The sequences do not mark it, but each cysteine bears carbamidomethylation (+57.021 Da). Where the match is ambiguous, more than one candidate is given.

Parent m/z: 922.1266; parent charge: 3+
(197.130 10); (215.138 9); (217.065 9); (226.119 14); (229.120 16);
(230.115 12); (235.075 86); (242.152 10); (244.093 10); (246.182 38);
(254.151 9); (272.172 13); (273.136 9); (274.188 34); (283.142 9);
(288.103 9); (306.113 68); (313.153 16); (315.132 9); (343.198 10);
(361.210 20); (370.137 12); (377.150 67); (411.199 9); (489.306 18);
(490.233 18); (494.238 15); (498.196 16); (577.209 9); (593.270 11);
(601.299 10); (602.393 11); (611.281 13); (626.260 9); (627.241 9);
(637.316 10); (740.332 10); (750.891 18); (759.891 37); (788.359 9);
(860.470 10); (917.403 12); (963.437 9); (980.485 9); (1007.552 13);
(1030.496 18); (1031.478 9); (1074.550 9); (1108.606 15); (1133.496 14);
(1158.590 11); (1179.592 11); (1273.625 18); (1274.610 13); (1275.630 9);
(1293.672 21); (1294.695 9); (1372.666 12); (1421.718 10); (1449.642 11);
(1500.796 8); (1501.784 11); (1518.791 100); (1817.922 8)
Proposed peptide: M(ox)SAAIQGGSGAGELPGAGQTFEEIKDVK
Match confidence: 0.99
Formula: C117H190N32O43S; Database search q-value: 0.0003; Protein's organism: Kuenenia stuttgartiensis; Precursor neutral mass: 2763.358 Da; Residues the ladder does not order: M1-S2, Q6-A11, G12-E13, G16-A17, G18-Q19, V27-K28
Peak labels: y2 = 246.18, y3 = 361.21, y4 = 489.31, y5 = 602.39, y7 = 860.47, y8 = 1007.55, y9 = 1108.61, y11 = 1293.67, y13 = 1421.72, y14 = 1518.79, y14^2 = 759.89, y17 = 1817.92, b2 = 235.08, b3 = 306.11, b4 = 377.15, b5 = 490.23, b13 = 1133.50, y3-H2O = 343.20, y14-H2O = 1500.80, y14-H2O^2 = 750.89, b2-H2O = 217.07, b3-H2O = 288.10, b4-CH4SO = 313.15, int(PGA) = 226.12, int(QT) = 230.12, int(IQ) = 242.15, int(PGAG) = 283.14, int(GAGE) = 315.13, int(PGAGQ) = 411.20

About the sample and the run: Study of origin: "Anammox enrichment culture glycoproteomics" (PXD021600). The study covers Candidatus Kuenenia stuttgartensis and Candidatus Brocadia sapporoensis. Sample details: material: enrichment culture biomass. Proteins were cut into peptides with trypsin. Tandem mass spectra were obtained on Q Exactive by means of HCD fragmentation.